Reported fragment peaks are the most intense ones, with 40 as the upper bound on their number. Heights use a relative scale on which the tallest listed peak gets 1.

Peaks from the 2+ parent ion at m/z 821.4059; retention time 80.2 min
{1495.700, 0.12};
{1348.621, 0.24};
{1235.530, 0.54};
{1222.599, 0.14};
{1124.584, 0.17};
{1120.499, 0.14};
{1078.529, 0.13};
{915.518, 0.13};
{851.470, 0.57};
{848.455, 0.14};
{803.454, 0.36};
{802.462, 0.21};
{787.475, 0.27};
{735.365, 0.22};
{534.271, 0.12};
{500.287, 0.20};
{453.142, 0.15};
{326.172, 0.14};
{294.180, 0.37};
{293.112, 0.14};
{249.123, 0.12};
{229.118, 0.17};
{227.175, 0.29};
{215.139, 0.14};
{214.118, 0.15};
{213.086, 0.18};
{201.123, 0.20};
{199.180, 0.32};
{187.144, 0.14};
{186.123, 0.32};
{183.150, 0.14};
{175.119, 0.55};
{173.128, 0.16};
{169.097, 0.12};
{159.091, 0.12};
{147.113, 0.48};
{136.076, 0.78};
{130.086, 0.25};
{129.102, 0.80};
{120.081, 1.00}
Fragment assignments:
147.11 y1 +K
294.18 y2 +F
500.29 b4
1120.50 b9
1235.53 b10 +D
1348.62 b11 +L
1495.70 b12 +F
129.10 y1-H2O
130.09 y1-NH3
213.09 b2-H2O
326.17 b3-H2O
120.08 imm(F)
Shortlist:
* (+42.01)-STLRPFTC(+57.02)DDLFK	strong
Elemental formula: C73H112N18O23S; Explained intensity: 41%; Backbone bonds with an ion: 5 of 12; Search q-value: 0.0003; Organism: Nasonia vitripennis; Precursor neutral mass: 1640.797 Da

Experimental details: The origin of the sample is Nasonia vitripennis. Proteins were subjected to digestion with trypsin. Instrument | Q Exactive HF.